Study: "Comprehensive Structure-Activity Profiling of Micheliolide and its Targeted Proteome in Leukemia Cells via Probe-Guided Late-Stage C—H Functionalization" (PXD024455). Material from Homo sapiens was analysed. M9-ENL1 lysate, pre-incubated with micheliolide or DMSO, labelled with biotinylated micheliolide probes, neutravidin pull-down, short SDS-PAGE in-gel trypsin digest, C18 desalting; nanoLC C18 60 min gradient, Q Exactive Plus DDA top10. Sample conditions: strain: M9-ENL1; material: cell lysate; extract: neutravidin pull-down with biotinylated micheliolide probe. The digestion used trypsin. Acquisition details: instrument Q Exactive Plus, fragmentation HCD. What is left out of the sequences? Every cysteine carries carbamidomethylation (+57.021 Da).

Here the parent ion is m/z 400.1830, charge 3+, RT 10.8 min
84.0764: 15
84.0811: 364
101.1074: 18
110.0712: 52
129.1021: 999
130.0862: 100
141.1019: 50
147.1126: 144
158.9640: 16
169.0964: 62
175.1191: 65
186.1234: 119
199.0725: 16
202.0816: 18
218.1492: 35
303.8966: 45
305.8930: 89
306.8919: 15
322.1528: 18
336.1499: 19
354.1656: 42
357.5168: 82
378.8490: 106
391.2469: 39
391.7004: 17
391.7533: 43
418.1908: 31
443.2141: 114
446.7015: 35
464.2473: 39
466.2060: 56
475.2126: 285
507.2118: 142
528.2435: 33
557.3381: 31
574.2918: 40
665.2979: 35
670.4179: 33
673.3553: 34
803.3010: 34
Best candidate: GKGGSM[+15.9949]HM[+15.9949]YAK [99%]
Monoisotopic mass: 1197.5271 Da; Matched intensity: 72%; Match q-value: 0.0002; Protein: Pyruvate dehydrogenase E1 component subunit alpha, somatic form, mitochondrial (PDHA1, P08559); Protein's organism: Homo sapiens; Precursor neutral mass: 1197.527 Da
Labelled peaks:
ion	m/z
immonium K-NH3	84.0811
immonium K	101.1074
immonium H	110.0712
y1-H2O	129.1021
y1-NH3	130.0862
y1	147.1126
b2-NH3	169.0964
b2	186.1234
int. GGS	202.0816
y2	218.1492
b7^2+	336.1499
prec-CH4SO^3+	378.8490
y4-CH4SO	464.2473
y9-CH4SO^2+	475.2126
y9^2+	507.2118
y4	528.2435